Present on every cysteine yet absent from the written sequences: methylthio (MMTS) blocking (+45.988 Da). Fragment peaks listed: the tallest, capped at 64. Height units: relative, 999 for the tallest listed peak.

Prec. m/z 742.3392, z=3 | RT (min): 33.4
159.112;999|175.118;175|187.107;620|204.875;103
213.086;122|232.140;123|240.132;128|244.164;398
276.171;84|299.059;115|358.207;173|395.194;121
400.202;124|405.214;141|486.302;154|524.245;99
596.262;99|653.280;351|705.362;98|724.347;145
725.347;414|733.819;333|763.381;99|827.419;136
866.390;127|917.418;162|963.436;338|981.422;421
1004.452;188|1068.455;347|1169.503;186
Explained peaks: y2 +PK = 244.16 | y3 +N = 358.21 | y4 +K = 486.30 | b2 +KF = 276.17 | b3 +E = 405.21 | b6 +ATQ = 705.36 | b8 +EE = 963.44 | y7-CH4SO = 827.42 | y14-H2O^2 = 866.39
Potential peptides:
- KFEATQEENEQEM[+15.9949]EKNPK (prob. 0.90)
Monoisotopic mass: 2223.9954 Da; Precursor mass error: +0.2 ppm; Bonds covered: 7 of 17; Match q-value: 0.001; Stretches of unproven order: K1-F2, A4-Q6, N9-E14, P17-K18

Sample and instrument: The sample derives from Saccharomyces cerevisiae. Recorded for this sample: material: whole cell lysate, affinity pulldown eluate; medium: YPD; time: mid-exponential phase. Digested with trypsin. MS/MS acquired on Q Exactive.